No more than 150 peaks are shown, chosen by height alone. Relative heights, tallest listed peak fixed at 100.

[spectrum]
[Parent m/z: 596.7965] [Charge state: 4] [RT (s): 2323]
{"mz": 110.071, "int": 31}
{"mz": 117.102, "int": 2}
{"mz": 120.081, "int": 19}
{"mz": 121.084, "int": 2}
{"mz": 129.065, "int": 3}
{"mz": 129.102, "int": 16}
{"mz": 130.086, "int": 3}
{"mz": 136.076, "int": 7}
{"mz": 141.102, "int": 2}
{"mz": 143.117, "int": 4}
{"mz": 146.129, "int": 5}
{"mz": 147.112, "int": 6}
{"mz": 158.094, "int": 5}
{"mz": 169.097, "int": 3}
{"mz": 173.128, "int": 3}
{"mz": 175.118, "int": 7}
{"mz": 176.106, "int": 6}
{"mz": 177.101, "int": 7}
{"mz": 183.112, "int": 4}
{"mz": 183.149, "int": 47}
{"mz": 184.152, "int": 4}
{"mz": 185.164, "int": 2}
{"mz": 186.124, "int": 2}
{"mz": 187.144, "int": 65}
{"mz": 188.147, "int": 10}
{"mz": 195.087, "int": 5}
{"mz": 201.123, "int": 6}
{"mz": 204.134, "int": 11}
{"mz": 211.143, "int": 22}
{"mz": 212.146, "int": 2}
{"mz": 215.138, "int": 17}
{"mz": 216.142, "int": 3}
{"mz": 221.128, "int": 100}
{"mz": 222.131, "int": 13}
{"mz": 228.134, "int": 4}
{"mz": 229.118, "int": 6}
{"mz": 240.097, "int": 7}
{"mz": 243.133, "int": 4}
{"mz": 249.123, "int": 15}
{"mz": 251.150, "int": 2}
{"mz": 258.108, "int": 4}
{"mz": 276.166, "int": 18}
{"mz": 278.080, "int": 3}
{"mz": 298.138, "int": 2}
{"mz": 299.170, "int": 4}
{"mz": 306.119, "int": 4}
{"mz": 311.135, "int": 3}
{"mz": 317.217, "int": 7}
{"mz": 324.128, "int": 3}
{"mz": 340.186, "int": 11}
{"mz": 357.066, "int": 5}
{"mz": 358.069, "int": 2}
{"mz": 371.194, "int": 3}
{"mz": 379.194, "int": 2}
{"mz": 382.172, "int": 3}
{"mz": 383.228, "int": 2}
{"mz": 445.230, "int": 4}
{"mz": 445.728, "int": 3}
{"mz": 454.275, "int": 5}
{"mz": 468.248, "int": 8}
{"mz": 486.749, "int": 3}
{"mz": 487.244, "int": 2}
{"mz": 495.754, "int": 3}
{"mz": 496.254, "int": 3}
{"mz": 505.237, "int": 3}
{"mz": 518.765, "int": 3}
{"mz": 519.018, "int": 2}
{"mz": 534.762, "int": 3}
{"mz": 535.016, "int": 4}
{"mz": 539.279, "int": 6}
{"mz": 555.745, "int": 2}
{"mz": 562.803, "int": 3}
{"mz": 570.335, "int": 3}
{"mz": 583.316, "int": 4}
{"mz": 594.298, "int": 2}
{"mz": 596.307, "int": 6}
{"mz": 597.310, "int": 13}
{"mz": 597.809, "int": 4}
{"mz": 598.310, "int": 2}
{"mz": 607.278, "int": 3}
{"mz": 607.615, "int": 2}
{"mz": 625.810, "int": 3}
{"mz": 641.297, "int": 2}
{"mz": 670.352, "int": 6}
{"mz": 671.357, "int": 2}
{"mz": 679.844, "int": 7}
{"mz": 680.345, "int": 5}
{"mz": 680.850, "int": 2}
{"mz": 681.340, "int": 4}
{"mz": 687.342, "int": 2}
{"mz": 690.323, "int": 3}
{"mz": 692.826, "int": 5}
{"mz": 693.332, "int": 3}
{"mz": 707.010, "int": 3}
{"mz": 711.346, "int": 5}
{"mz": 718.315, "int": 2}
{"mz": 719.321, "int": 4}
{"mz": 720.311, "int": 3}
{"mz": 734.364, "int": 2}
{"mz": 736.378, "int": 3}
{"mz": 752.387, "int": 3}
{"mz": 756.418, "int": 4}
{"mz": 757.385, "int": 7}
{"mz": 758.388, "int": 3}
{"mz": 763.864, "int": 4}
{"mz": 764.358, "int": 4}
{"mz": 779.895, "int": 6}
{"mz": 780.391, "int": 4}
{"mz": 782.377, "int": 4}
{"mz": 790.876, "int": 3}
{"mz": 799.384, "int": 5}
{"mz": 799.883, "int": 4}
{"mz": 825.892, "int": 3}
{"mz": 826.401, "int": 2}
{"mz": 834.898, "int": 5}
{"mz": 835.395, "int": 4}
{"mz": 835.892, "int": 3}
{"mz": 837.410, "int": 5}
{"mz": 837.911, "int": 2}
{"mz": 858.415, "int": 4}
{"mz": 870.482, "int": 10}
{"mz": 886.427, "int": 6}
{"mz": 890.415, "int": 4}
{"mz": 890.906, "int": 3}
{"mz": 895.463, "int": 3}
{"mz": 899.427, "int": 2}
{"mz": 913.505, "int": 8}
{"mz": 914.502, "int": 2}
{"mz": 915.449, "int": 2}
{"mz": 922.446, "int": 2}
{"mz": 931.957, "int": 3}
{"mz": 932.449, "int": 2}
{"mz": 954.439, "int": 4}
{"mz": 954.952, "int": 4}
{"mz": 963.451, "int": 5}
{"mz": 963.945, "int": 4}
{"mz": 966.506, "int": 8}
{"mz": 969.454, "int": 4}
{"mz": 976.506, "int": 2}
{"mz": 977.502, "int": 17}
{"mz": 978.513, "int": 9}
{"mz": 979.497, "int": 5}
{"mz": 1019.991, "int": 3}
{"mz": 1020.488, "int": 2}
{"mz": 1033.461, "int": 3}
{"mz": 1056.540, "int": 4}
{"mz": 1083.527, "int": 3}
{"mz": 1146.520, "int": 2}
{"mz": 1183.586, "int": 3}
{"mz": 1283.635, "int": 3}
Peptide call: TFPLEQAAAAHTLM[+15.9949]ESSEHIGK (0.99)
Molecular formula: C103H162N28O35S
Monoisotopic mass: 2383.1478 Da
Precursor mass error: +3.8 ppm
Cleavages seen: 16 of 21
Marked peaks: {"110.07": "Imm-H", "120.08": "Imm-F", "121.08": "Imm-F iso1", "129.10": "y1-H2O", "130.09": "y1-NH3", "147.11": "y1", "186.12": "y2-H2O", "204.13": "y2", "221.13": "a2", "222.13": "a2 iso1", "249.12": "b2", "317.22": "y3", "340.19": "int. PLE", "371.19": "int. LEQ", "379.19": "y7++", "454.28": "y4", "468.25": "int. PLEQ", "534.76": "y20++++", "535.02": "y20++++ iso1", "539.28": "int. PLEQA", "583.32": "y5", "670.35": "y6", "671.36": "y6 iso1", "692.83": "y12++", "693.33": "y12++ iso1", "757.39": "y7", "758.39": "y7 iso1", "763.86": "y14++", "790.88": "y15-NH3++", "799.38": "y15++", "799.88": "y15++ iso1", "825.89": "y16-H2O++", "834.90": "y16++", "835.40": "y16++ iso1", "835.89": "y16++ iso2", "886.43": "y8", "890.42": "y17-NH3++", "954.44": "y18-H2O++", "963.45": "y18++", "963.95": "y18++ iso1", "969.45": "y9-CH4SO", "1019.99": "y19++", "1020.49": "y19++ iso1", "1033.46": "y9", "1183.59": "y11-CH4SO"}

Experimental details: Protease for the digest: trypsin. MS/MS on Q Exactive, fragmentation by HCD.